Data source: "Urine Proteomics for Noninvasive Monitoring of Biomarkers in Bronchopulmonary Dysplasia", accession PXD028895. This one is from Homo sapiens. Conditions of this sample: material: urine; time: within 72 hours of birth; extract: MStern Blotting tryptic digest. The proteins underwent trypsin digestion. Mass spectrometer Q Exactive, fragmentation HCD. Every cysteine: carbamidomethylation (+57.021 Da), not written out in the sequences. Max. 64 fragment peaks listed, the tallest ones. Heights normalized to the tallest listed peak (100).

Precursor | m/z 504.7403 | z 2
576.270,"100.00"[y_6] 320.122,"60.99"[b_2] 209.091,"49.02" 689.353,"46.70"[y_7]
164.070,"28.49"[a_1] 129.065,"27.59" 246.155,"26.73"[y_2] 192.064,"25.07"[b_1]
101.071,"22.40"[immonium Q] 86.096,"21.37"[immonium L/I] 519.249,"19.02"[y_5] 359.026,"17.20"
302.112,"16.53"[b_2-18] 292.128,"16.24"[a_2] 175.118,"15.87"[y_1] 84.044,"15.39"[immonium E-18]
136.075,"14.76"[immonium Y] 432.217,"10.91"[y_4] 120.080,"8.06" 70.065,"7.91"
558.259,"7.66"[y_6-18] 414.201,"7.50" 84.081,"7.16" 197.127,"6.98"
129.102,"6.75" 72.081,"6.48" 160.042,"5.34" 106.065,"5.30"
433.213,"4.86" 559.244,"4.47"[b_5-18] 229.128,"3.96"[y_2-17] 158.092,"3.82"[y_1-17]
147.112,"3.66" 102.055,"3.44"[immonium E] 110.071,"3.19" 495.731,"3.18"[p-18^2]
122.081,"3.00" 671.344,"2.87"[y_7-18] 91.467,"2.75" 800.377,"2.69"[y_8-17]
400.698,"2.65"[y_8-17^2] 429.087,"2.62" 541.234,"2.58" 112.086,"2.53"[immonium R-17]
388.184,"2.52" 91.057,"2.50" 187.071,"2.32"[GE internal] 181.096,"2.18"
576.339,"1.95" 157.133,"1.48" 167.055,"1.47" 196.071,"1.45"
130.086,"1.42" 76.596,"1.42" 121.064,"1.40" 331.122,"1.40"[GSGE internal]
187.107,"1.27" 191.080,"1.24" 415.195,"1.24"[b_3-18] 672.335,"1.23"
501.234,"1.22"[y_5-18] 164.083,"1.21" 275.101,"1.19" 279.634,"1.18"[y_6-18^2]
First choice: [Formyl]-YQLGSGEAR (0.85)
Molecular formula: C42H65N13O16; Theoretical neutral mass: 1007.4672 Da; Precursor error: -1.2 ppm; Explained intensity: 71%; Protein match: Basement membrane-specific heparan sulfate proteoglycan core protein (HSPG2, P98160); Residues: 4273-4281; Organism: Homo sapiens; Precursor neutral mass: 1007.466 Da; Residues whose order the peaks leave open: G6-E7